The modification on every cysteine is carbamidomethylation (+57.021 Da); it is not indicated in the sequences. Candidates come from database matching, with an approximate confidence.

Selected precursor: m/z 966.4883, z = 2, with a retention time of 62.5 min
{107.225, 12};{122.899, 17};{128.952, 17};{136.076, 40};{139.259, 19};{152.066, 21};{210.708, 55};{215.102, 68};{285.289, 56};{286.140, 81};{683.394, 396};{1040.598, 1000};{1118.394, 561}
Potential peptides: {"DVAYADQEPLFPWRPK": "fairly high, 90%"}
Chemical formula: C91H130N22O25
Calculated mass: 1930.9577 Da
Matched intensity: 68%
Protein: Uncharacterized protein (CHLRE_03g171100v5, A0A2K3DX26)
Position in protein: 107-122
Taxon: Chlamydomonas reinhardtii
Precursor neutral mass: 1930.962 Da
Marked peaks:
1040.598  y(8)+
683.394  y(5)+
286.140  b(3)+
215.102  b(2)+
136.076  Imm-Y

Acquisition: Organism(s): Chlamydomonas reinhardtii. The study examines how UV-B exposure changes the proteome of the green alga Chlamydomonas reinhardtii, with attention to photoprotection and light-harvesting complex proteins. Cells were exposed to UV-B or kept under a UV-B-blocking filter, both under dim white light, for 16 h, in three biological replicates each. Recorded for this sample: material: cells, membrane-enriched pellet; treatment: UV-B; time: 16 h; medium: High Salt Medium. The proteins were cleaved with trypsin. MS used: Q Exactive HF.